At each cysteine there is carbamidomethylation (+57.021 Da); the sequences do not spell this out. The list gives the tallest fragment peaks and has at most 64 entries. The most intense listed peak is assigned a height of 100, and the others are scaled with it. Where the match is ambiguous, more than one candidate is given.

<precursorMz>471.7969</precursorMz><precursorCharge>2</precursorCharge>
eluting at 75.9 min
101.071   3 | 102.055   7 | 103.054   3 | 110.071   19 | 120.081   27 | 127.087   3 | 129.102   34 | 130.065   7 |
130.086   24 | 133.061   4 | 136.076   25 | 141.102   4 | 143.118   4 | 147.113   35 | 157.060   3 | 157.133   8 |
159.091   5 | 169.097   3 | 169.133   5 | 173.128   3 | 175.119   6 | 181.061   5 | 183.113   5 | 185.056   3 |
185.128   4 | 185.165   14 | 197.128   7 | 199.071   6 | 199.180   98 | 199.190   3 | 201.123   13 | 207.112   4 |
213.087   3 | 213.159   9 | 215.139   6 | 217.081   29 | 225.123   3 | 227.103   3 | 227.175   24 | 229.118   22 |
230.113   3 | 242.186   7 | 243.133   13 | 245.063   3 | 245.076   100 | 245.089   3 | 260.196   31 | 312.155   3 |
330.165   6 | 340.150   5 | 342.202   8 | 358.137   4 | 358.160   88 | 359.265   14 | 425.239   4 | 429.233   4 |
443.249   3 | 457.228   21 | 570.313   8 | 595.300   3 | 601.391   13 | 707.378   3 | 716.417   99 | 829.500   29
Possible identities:
  LLDELVLK (99%)
Mods: none
Formula: C44H79N9O13
Monoisotopic mass: 941.5797 Da
Error: -0.5 ppm
Cleavages seen: 6 of 7
Protein: Bm4796 (Bm4796, A0A0H5S0U8)
Position in protein: 774-781
Taxon: Brugia malayi
Residues the ladder does not order: E4-L5
Annotation: immonium E 102.055 | y1-H2O 129.102 | y1-NH3 130.086 | y1 147.113 | a2 199.180 | b2 227.175 | y2-H2O 242.186 | y2 260.196 | int(LDE-H2O) 340.150 | b3 342.202 | int(LDE) 358.160 | y3 359.265 | int(DELV) 457.228 | y5 601.391 | y6 716.417 | y7 829.500

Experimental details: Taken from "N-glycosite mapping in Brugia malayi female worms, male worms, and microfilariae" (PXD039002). The specimen is from Brugia malayi. Recorded for this sample: material: microfilariae; time: microfilariae; treatment: PNGase F deglycosylation in 18O water; extract: total tryptic peptides (no enrichment). Protease used: trypsin. Which instrument and fragmentation? Q Exactive and HCD.